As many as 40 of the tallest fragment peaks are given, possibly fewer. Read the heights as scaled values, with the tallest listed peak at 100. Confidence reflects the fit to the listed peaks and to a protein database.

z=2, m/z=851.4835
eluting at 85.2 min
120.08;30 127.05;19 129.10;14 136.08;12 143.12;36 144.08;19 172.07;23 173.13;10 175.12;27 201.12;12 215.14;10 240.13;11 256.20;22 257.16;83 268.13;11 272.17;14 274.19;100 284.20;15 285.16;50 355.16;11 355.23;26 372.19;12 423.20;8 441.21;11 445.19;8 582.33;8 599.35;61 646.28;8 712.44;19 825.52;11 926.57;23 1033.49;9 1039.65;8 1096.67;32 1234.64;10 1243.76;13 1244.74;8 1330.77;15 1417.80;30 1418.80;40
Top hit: [+57.0215]-NLSSFGLTLIPLDVR
Match confidence: leaning, 80%
Ions assigned: imm F = 120.08; a1 = 144.08; b1 = 172.07; internal LS-CO = 173.13; y1 = 175.12; internal LS = 201.12; internal LT = 215.14; a2 = 257.16; b2-NH3 = 268.13; y2 = 274.19; b2 = 285.16; b3-NH3 = 355.16; b3 = 372.19; b4-H2O = 441.21; y5-NH3 = 582.33; y5 = 599.35; b6-NH3 = 646.28; y6 = 712.44; y7 = 825.52; y8 = 926.57; y9 = 1039.65; y10 = 1096.67; y12 = 1330.77; y13 = 1417.80; y13 M+1 = 1418.80

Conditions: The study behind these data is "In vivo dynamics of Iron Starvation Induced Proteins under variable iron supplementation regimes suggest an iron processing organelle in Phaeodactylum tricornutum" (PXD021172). Taxonomy: Phaeodactylum tricornutum. Conditions of this sample: material: cells. The enzyme used for digestion was trypsin. The spectra were recorded on Q Exactive Plus.